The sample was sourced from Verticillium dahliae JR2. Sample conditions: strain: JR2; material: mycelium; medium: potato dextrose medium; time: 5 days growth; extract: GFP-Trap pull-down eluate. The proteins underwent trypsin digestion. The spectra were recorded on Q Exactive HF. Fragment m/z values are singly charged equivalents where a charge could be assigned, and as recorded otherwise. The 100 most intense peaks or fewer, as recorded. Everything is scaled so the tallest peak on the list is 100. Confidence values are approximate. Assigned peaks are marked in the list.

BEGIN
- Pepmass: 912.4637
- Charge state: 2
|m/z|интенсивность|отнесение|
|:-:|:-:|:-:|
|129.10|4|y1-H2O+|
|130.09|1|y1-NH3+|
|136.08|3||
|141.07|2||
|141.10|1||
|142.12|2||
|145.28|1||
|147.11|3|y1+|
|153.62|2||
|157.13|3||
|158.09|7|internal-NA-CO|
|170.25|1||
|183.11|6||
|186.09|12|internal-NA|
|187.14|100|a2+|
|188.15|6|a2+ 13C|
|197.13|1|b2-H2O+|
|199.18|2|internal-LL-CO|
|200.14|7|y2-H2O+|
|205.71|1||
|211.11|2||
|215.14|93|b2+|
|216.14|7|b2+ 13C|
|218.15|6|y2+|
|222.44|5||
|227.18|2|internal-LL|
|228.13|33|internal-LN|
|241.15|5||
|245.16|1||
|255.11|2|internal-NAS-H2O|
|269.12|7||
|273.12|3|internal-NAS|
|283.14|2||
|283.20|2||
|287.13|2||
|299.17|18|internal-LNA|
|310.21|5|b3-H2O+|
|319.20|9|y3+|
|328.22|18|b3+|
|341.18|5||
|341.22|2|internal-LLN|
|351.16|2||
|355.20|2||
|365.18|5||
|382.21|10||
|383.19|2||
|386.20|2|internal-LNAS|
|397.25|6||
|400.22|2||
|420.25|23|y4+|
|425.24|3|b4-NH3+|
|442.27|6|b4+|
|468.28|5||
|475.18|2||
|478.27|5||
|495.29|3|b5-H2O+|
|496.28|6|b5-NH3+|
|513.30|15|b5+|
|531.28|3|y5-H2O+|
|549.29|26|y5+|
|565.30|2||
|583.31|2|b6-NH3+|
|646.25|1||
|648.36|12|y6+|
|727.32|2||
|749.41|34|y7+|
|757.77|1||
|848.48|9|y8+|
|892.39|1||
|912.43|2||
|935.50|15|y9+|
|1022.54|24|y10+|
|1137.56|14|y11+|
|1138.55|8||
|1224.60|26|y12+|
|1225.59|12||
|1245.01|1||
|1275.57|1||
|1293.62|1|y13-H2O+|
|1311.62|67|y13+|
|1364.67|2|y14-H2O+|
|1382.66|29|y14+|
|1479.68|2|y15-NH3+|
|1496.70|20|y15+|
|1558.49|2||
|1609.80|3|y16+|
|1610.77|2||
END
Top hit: TLLNASSDSSVTVETTAK
ID confidence: confident
Competing matches: none close
Modifications: none | Formula: C75H130N20O32 | Intensity explained: 84% | Cleavages seen: 16 of 17 | From protein: Uncharacterized protein (BJF96_g8433, A0AA44WB60) | Taxon: Verticillium dahliae | Measured neutral mass: 1822.913 Da